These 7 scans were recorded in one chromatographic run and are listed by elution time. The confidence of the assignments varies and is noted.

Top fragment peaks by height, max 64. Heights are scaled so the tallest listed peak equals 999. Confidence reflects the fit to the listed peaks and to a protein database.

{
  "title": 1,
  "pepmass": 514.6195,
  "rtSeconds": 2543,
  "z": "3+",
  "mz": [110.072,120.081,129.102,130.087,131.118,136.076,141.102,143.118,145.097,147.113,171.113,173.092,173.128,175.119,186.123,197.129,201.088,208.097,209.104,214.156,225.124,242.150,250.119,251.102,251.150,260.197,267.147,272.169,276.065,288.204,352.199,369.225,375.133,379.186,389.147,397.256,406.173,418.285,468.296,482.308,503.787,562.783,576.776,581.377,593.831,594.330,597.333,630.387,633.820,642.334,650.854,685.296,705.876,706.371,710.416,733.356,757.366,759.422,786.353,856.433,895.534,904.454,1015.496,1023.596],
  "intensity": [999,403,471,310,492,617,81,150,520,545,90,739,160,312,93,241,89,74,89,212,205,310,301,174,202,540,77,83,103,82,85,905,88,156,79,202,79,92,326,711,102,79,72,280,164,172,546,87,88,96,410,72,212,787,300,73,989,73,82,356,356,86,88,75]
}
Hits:
1. IQNYQK[Carbamidomethyl]EIAHLK: fair
Assignments: 110.072 (imm. H), 129.102 (y1-H2O), 130.087 (y1-NH3), 136.076 (imm. Y), 147.113 (y1), 209.104 (int(AH)), 214.156 (a2), 225.124 (b2-NH3), 242.150 (b2), 251.150 (int(HL)), 260.197 (y2), 397.256 (y3), 406.173 (int(QNY)), 468.296 (y4), 503.787 (y8-NH3++), 581.377 (y5), 593.831 (y9++), 594.330 (y9++ iso1), 642.334 (y10-NH3++), 650.854 (y10++), 705.876 (y11-H2O++), 706.371 (y11-NH3++), 710.416 (y6), 895.534 (y7), 1023.596 (y8)

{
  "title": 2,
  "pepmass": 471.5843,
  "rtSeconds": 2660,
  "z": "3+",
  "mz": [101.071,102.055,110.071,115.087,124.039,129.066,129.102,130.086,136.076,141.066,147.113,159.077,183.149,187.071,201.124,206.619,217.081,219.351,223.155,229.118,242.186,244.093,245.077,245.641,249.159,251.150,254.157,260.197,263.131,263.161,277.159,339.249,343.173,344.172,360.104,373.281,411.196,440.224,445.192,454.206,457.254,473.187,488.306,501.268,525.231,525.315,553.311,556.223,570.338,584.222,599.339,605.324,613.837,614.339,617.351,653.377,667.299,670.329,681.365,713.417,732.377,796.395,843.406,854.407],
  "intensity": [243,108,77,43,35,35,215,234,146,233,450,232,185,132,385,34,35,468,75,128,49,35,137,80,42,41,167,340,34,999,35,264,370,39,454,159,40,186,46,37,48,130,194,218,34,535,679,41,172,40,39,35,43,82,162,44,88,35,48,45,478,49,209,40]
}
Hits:
1. GERPIQDEDILK: firm
Share of listed intensity explained: 56% | Source protein: Fat-body protein 1 (Fbp1, Q04691) | Order not shown by the fragments: G1-E2
Assignments: 101.071 (imm. Q), 102.055 (imm. E), 129.102 (y1-H2O), 130.086 (y1-NH3), 147.113 (y1), 159.077 (a2), 187.071 (b2), 242.186 (y2-H2O), 260.197 (y2), 277.159 (b5++), 343.173 (b3), 360.104 (int(DED)), 373.281 (y3), 440.224 (b4), 473.187 (int(DEDI)), 488.306 (y4), 525.315 (a5), 553.311 (b5), 599.339 (y5-H2O), 605.324 (y10-NH3++), 613.837 (y10++), 617.351 (y5), 653.377 (a6), 681.365 (b6), 732.377 (y6), 796.395 (b7), 843.406 (y7-NH3)

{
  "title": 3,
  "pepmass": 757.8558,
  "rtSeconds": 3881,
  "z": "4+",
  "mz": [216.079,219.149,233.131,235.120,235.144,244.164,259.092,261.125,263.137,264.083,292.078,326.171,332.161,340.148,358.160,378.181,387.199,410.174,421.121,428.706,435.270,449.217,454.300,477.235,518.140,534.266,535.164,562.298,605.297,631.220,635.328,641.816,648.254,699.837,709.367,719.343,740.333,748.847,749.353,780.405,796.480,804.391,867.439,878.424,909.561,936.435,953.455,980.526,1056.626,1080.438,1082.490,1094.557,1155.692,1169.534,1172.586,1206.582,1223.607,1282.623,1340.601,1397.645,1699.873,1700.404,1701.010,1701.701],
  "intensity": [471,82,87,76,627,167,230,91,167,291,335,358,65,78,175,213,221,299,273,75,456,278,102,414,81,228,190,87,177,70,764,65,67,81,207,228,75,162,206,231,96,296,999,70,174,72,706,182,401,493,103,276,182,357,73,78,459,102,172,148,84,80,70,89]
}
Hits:
1. YVM[Oxidation]LASEGKYDFPLDISEPHNAFPDR picked at isotope +1: good
Share of listed intensity explained: 35% | Source protein: Larval serum protein 1 gamma chain (Lsp1gamma, P11997) | Order not shown by the fragments: Y1-V2, L4-F12, P13-L14, P24-R26
Assignments: 235.144 (a2), 263.137 (b2), 326.171 (int(PLD)), 332.161 (int(M[Oxidation]LA)), 387.199 (y3), 410.174 (b3), 428.706 (y7++), 477.235 (y8++), 534.266 (y4), 605.297 (y5), 641.816 (y11++), 719.343 (y6), 804.391 (y14++), 936.435 (y8-NH3), 953.455 (y8), 1082.490 (y9), 1094.557 (b10-CH4SO), 1169.534 (y10), 1282.623 (y11), 1397.645 (y12)

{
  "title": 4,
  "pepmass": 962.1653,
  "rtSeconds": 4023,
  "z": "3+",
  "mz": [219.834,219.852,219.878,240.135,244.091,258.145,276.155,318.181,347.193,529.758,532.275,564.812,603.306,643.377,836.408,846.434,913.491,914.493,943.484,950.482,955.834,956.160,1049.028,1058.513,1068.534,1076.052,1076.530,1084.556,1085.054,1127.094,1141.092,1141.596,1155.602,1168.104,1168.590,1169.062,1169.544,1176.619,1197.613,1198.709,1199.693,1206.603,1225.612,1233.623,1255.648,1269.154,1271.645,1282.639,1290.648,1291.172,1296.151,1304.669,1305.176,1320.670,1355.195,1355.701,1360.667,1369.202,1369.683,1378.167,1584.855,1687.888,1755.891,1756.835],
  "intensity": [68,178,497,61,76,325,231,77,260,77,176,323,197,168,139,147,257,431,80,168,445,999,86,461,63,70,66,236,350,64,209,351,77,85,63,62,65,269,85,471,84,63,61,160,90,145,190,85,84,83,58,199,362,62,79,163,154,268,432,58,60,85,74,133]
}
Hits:
1. QRLSTEVEDLQLEVDRANAIANAAEK picked at isotope +1: firm
Share of listed intensity explained: 66% | Order not shown by the fragments: Q1-E6, V7-E8, L10-Q11, L12-D15, R16-N18
Assignments: 258.145 (y2-H2O), 276.155 (y2), 347.193 (y3), 529.758 (b9++), 532.275 (y5), 564.812 (y11++), 603.306 (y6), 913.491 (y17++), 943.484 (b8), 955.834 (parent-H2O+++), 956.160 (parent-NH3+++), 1049.028 (b18++), 1058.513 (b9), 1076.052 (b19-NH3++), 1076.530 (y20-NH3++), 1084.556 (b19++), 1085.054 (y20++), 1141.092 (b20++), 1141.596 (b20++ iso1), 1168.104 (b21-NH3++), 1176.619 (b21++), 1225.612 (y12-H2O), 1233.623 (b22++), 1269.154 (b23++), 1282.639 (b11-NH3), 1291.172 (y24-H2O++), 1296.151 (b24-NH3++), 1304.669 (b24++), 1305.176 (b24++ iso1), 1360.667 (b25-NH3++), 1369.202 (b25++), 1369.683 (y25-NH3++), 1584.855 (y15), 1755.891 (b15)

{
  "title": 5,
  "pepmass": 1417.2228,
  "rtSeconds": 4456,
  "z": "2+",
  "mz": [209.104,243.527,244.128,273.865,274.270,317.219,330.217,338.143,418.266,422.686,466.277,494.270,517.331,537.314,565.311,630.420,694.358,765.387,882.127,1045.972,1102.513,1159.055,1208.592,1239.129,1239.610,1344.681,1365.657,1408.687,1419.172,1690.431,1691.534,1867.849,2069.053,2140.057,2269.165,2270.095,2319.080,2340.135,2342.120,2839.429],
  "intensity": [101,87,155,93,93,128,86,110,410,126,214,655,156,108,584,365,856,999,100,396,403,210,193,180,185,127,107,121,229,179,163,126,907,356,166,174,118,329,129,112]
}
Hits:
1. TAAIHAEAPEFVQMSVEQEILVTGIK with a sodium ion in place of a proton (+21.982 Da); the site is not settled: tentative
Assignments: 209.104 (int(HA)), 244.128 (b3), 317.219 (y3), 338.143 (int(HAE)), 418.266 (y4), 466.277 (a5), 494.270 (b5), 517.331 (y5), 537.314 (a6), 565.311 (b6), 630.420 (y6), 694.358 (b7), 765.387 (b8), 1045.972 (b19++), 1102.513 (b20++), 1159.055 (b21++), 1208.592 (b22++), 1239.129 (y22++), 1365.657 (b13), 1408.687 (parent-NH3++), 2069.053 (y18), 2140.057 (y19), 2269.165 (y20), 2340.135 (y21)

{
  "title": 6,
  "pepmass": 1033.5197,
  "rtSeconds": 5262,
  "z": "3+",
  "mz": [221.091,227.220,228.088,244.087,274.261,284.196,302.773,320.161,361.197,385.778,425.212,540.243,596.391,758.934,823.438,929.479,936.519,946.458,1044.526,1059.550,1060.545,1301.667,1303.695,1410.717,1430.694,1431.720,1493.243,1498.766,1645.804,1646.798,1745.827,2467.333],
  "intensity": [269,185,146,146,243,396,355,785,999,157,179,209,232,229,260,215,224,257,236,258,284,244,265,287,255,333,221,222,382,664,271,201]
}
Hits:
1. LGLIDDMFAM[Oxidation]VQAGHASTADVLALVDSYR picked at isotope +3: fair
2. LGLIDDM[Oxidation]FAMVQAGHASTADVLALVDSYR picked at isotope +3: speculative
Assignments under the best match: 284.196 (b3), 320.161 (y5++), 425.212 (y3), 540.243 (y4), 823.438 (y7), 936.519 (y8), 1060.545 (y20++)

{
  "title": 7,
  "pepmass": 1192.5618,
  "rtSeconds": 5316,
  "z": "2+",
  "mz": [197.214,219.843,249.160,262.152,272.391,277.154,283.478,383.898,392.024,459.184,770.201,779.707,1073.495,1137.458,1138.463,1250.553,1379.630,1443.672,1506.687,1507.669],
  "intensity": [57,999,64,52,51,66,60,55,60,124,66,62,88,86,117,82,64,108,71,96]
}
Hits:
1. YIGLENSVQQLSSFMM[Oxidation]EFSR picked at isotope +2: tentative
2. YIGLENSVQQLSSFM[Oxidation]MEFSR picked at isotope +2: tentative
Source protein: Glycogen [starch] synthase (Glys, Q9VFC8)
Assignments under the best match: 249.160 (a2), 262.152 (y2), 277.154 (b2), 1137.458 (y9), 1138.463 (y9 iso1), 1250.553 (y10), 1506.687 (y12)

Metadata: Sample species: Drosophila melanogaster. The sample: material: flight muscle. Proteins were digested with trypsin. Data were collected with HCD fragmentation on Q Exactive HF.